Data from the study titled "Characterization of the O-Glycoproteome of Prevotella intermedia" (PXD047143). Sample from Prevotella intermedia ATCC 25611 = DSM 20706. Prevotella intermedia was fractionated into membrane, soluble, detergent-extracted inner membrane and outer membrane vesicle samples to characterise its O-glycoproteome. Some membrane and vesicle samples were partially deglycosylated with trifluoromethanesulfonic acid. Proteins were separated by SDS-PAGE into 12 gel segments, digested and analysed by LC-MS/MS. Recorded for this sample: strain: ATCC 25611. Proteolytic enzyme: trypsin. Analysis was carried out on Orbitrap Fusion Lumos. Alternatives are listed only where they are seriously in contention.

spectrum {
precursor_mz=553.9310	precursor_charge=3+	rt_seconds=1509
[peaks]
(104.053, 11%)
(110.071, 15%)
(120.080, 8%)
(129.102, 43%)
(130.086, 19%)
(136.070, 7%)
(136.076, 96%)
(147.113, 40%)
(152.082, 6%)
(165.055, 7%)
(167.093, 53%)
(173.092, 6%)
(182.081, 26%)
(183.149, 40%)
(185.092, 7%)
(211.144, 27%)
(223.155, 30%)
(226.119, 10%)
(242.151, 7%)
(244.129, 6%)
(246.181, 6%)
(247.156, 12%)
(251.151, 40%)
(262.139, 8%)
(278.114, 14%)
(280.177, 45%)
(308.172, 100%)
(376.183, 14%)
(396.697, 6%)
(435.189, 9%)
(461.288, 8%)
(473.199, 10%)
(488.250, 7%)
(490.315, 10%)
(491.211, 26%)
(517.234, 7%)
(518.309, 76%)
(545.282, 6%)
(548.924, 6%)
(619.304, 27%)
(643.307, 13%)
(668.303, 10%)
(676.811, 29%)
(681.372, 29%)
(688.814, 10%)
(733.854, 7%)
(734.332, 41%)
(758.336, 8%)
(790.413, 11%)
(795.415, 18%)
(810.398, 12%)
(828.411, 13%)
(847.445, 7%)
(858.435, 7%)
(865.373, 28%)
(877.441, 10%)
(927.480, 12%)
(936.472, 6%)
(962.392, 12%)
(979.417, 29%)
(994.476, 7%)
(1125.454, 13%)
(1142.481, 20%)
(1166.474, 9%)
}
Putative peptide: H(+57.02)LPIYNMDKDNDK
Posterior probability: 60%
Runners-up: (+57.02)-HLPIYNMDKDNDK, probability 10%; something unlisted, probability 30%
The peaks do not settle the modification site.
Measured neutral mass: 1658.771 Da
Fragment assignments for the leading candidate: imm M at 104.053; imm H at 110.071; y1-H2O at 129.102; y1-NH3 at 130.086; imm Y at 136.076; y1 at 147.113; a1 at 167.093; int(LP-CO) at 183.149; int(LP) at 211.144; y2-H2O at 244.129; y2 at 262.139; int(YN) at 278.114; a2 at 280.177; b2 at 308.172; y3 at 376.183; y4-H2O at 473.199; int(PIYN) at 488.250; a4 at 490.315; y4 at 491.211; b4 at 518.309; y5 at 619.304; y11-NH3(2+) at 668.303; y11(2+) at 676.811; b5 at 681.372; y6 at 734.332; b6 at 795.415; y7 at 865.373; y8-NH3 at 962.392; y8 at 979.417; y9-NH3 at 1125.454; y9 at 1142.481